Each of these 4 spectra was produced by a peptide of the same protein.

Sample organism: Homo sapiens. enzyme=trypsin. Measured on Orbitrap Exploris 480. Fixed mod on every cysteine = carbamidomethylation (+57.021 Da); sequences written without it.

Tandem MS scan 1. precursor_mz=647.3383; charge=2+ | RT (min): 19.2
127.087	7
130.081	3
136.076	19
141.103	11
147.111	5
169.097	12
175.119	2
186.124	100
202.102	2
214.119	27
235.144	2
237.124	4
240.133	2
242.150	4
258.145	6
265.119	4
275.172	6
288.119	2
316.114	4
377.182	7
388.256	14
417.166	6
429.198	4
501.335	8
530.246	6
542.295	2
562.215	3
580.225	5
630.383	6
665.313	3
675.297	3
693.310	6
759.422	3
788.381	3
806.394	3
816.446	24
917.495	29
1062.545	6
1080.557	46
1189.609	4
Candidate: NVYTGEEILQK
ID confidence: very strong, 99%
Fragment ions: 136.08 is imm. Y, 147.11 is y1, 186.12 is a2, 214.12 is b2, 237.12 is YT-CO internal, 242.15 is LQ internal, 258.15 is y2-NH3, 265.12 is YT internal, 275.17 is y2, 288.12 is TGE internal, 316.11 is GEE internal, 377.18 is b3, 388.26 is y3, 429.20 is GEEI internal, 501.34 is y4, 630.38 is y5, 759.42 is y6, 816.45 is y7, 917.50 is y8, 1062.55 is y9-H2O, 1080.56 is y9

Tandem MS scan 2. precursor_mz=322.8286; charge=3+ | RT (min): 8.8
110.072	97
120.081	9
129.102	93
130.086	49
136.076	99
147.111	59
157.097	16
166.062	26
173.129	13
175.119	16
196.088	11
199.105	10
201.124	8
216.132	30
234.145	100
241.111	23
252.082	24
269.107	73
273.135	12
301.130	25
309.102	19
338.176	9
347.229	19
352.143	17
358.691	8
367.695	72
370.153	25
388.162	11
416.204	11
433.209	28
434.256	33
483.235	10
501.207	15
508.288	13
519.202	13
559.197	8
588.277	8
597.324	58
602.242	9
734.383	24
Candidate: TMHYSISK
ID confidence: very strong, 99%
Fragment ions: 110.07 is imm. H, 129.10 is y1-H2O, 130.09 is y1-NH3, 136.08 is imm. Y, 147.11 is y1, 173.13 is SI-CO internal, 201.12 is SI internal, 216.13 is y2-H2O, 234.15 is y2, 241.11 is MH-CO internal, 269.11 is MH internal, 273.14 is HY-CO internal, 301.13 is HY internal, 347.23 is y3, 352.14 is b3-H2O, 358.69 is y6-H2O 2+, 367.70 is y6 2+, 370.15 is b3, 388.16 is HYS internal, 434.26 is y4, 519.20 is MHYS internal, 597.32 is y5, 602.24 is b5-H2O, 734.38 is y6

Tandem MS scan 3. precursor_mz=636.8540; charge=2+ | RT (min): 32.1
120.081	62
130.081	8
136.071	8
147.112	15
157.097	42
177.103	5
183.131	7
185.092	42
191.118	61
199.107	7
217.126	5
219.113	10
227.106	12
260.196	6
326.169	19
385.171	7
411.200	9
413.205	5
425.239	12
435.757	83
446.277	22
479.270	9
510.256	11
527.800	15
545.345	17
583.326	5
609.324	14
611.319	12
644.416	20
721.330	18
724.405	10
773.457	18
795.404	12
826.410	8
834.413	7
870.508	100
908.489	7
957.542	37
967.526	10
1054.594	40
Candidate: AFPSPEVVWLK
ID confidence: very strong, 99%
Fragment ions: 120.08 is imm. F, 147.11 is y1, 157.10 is PS-CO internal, 185.09 is PS internal, 191.12 is a2, 219.11 is b2, 260.20 is y2, 326.17 is PEV internal, 413.21 is SPEV internal, 425.24 is PEVV internal, 435.76 is y7 2+, 446.28 is y3, 479.27 is y8 2+, 510.26 is PSPEV internal, 527.80 is y9 2+, 545.35 is y4, 609.32 is PSPEVV internal, 611.32 is PEVVW internal, 644.42 is y5, 724.41 is PEVVWL internal, 773.46 is y6, 870.51 is y7, 957.54 is y8, 1054.59 is y9

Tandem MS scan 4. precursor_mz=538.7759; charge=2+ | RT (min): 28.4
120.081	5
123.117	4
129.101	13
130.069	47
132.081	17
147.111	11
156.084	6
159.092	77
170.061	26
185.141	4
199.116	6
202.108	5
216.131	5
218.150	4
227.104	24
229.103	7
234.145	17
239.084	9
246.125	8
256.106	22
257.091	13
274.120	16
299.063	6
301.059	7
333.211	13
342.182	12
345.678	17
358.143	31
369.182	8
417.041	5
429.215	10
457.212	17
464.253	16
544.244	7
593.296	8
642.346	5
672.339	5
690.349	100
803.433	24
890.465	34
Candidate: WSLPEMVSK
ID confidence: very strong, 99%
Fragment ions: 129.10 is y1-H2O, 147.11 is y1, 159.09 is imm. W, 227.10 is PE internal, 234.15 is y2, 246.13 is a2, 256.11 is b2-H2O, 274.12 is b2, 333.21 is y3, 345.68 is y6 2+, 358.14 is PEM internal, 457.21 is PEMV internal, 464.25 is y4, 544.24 is PEMVS internal, 593.30 is y5, 672.34 is y6-H2O, 690.35 is y6, 803.43 is y7, 890.47 is y8

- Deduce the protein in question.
  Vascular endothelial growth factor receptor 1 (FLT1, P17948).

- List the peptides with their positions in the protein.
  WSLPEMVSK (61-69), AFPSPEVVWLK (361-371), TMHYSISK (599-606), NVYTGEEILQK (640-650).

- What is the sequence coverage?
  Coverage by residue: 39 of 1338 (3%).